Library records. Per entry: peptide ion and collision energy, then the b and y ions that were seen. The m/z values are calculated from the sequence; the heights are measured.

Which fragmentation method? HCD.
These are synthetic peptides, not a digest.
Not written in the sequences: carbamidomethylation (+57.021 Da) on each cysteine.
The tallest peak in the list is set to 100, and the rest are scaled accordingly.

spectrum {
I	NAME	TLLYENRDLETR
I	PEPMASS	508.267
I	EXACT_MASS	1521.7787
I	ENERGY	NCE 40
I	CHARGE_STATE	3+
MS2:
175.119 = 40 [y1]
215.139 = 45 [b2]
276.167 = 93 [y2]
328.223 = 1 [b3]
395.214 = 3 [y6²⁺]
405.209 = 3 [y3]
452.236 = 32 [y7²⁺]
516.757 = 13 [y8²⁺]
518.293 = 25 [y4]
598.289 = 58 [y9²⁺]
624.317 = 1 [b10²⁺]
633.320 = 12 [y5]
654.831 = 100 [y10²⁺]
711.373 = 9 [y11²⁺]
1005.500 = 6 [b8]
}

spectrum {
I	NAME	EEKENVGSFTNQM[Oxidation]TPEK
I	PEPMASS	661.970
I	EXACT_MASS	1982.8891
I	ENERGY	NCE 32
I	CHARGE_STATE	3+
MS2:
147.113 = 23 [y1]
259.092 = 6 [b2]
276.155 = 11 [y2]
311.149 = 1 [y5²⁺]
315.640 = 1 [b5²⁺]
373.208 = 100 [y3]
387.187 = 3 [b3]
393.685 = 2 [b7²⁺]
432.200 = 10 [y7²⁺]
437.201 = 5 [b8²⁺]
474.256 = 35 [y4]
482.724 = 11 [y8²⁺]
516.230 = 8 [b4]
556.258 = 8 [y9²⁺]
561.259 = 4 [b10²⁺]
618.281 = 4 [b11²⁺]
621.291 = 41 [y5]
628.285 = 2 [y11²⁺]
630.273 = 15 [b5]
682.310 = 3 [b12²⁺]
729.341 = 13 [b6]
749.350 = 31 [y6]
786.363 = 7 [b7]
863.393 = 58 [y7]
863.409 = 58 [y15²⁺]
873.395 = 16 [b8]
964.440 = 42 [y8]
1020.463 = 4 [b9]
1111.509 = 6 [y9]
1198.541 = 5 [y10]
1255.562 = 4 [y11]
}

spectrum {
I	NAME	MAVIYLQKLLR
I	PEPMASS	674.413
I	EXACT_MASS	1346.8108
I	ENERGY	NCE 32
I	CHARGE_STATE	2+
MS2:
175.119 = 10 [y1]
203.085 = 74 [b2]
288.203 = 7 [y2]
302.153 = 76 [b3]
329.224 = 1 [y5²⁺]
385.766 = 3 [y6²⁺]
401.287 = 9 [y3]
415.237 = 10 [b4]
467.298 = 22 [y7²⁺]
474.273 = 1 [b8²⁺]
523.840 = 25 [y8²⁺]
529.382 = 13 [y4]
573.374 = 24 [y9²⁺]
578.301 = 6 [b5]
608.892 = 12 [y10²⁺]
657.441 = 32 [y5]
691.385 = 1 [b6]
770.525 = 46 [y6]
819.443 = 1 [b7]
933.588 = 100 [y7]
947.538 = 1 [b8]
1046.672 = 50 [y8]
1060.622 = 2 [b9]
1145.740 = 15 [y9]
1173.706 = 1 [b10]
1216.778 = 6 [y10]
}

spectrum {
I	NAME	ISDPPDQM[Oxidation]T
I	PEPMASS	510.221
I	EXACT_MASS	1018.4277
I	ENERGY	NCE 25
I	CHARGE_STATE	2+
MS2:
120.066 = 26 [y1]
201.123 = 51 [b2]
267.101 = 38 [y2]
316.150 = 55 [b3]
395.159 = 9 [y3]
413.203 = 24 [b4]
607.239 = 54 [y5]
625.283 = 15 [b6]
704.292 = 100 [y6]
753.341 = 68 [b7]
819.319 = 21 [y7]
900.377 = 27 [b8]
906.351 = 9 [y8]
}

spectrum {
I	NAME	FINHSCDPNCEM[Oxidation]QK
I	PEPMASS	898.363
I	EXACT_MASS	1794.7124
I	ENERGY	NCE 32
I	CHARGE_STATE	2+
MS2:
147.113 = 10 [y1]
261.160 = 17 [b2]
275.171 = 12 [y2]
375.203 = 14 [b3]
422.207 = 27 [y3]
512.262 = 23 [b4]
543.227 = 3 [b9²⁺]
551.249 = 9 [y4]
599.294 = 25 [b5]
623.242 = 5 [b10²⁺]
687.764 = 6 [b11²⁺]
711.266 = 44 [y11²⁺]
711.280 = 44 [y5]
759.324 = 14 [b6]
768.287 = 31 [y12²⁺]
824.829 = 4 [y13²⁺]
825.311 = 10 [b13²⁺]
825.323 = 10 [y6]
874.351 = 100 [b7]
922.376 = 94 [y7]
971.404 = 3 [b8]
1037.403 = 11 [y8]
1085.447 = 14 [b9]
1197.433 = 17 [y9]
1245.478 = 6 [b10]
1284.465 = 35 [y10]
1374.520 = 12 [b11]
1421.524 = 7 [y11]
1521.556 = 5 [b12]
1535.567 = 3 [y12]
}

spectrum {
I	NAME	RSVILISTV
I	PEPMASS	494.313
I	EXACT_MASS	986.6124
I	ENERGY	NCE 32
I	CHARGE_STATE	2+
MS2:
118.086 = 17 [y1]
219.134 = 27 [y2]
228.650 = 1 [b4²⁺]
244.140 = 1 [b2]
285.192 = 4 [b5²⁺]
306.166 = 5 [y3]
341.734 = 2 [b6²⁺]
343.209 = 4 [b3]
385.250 = 2 [b7²⁺]
419.250 = 1 [y4]
456.293 = 35 [b4]
569.377 = 100 [b5]
682.461 = 57 [b6]
744.487 = 1 [y7]
769.493 = 26 [b7]
870.541 = 11 [b8]
}

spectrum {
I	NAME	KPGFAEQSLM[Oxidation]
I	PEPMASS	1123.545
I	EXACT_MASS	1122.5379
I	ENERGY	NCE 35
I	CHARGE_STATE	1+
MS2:
166.053 = 30 [y1]
226.155 = 30 [b2]
279.137 = 14 [y2]
283.176 = 13 [b3]
366.169 = 12 [y3]
430.245 = 40 [b4]
494.228 = 10 [y4]
501.282 = 55 [b5]
623.271 = 4 [y5]
630.325 = 100 [b6]
694.308 = 4 [y6]
758.383 = 67 [b7]
845.415 = 56 [b8]
898.398 = 5 [y8]
958.499 = 71 [b9]
995.450 = 23 [y9]
}

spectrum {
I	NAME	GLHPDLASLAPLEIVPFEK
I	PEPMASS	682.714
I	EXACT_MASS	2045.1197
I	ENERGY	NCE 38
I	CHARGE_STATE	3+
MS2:
147.113 = 8 [y1]
171.113 = 4 [b2]
276.155 = 12 [y2]
308.172 = 21 [b3]
396.206 = 2 [b8²⁺]
423.224 = 7 [y3]
520.277 = 100 [y4]
536.308 = 10 [y9²⁺]
619.345 = 16 [y5]
633.336 = 9 [b6]
704.373 = 14 [b7]
732.429 = 9 [y6]
791.405 = 26 [b8]
861.472 = 21 [y7]
904.489 = 15 [b9]
974.556 = 10 [y8]
975.526 = 27 [b10]
1071.609 = 11 [y9]
}

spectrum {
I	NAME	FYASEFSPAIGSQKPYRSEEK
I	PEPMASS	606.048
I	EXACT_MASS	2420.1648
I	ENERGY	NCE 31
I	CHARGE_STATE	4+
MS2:
147.113 = 8 [y1]
276.155 = 7 [y2]
311.139 = 31 [b2]
382.176 = 8 [b3]
474.584 = 3 [y12³⁺]
492.230 = 2 [y4]
518.775 = 3 [y8²⁺]
530.614 = 52 [y14³⁺]
559.625 = 5 [y15³⁺]
598.251 = 6 [b5]
608.648 = 3 [y16³⁺]
626.320 = 7 [y10²⁺]
654.831 = 54 [y11²⁺]
704.352 = 5 [y19³⁺]
711.373 = 38 [y12²⁺]
745.319 = 4 [b6]
746.891 = 31 [y13²⁺]
795.418 = 100 [y14²⁺]
838.934 = 46 [y15²⁺]
908.447 = 12 [y7]
912.468 = 37 [y16²⁺]
976.989 = 9 [y17²⁺]
1020.505 = 7 [y18²⁺]
1308.654 = 3 [y11]
}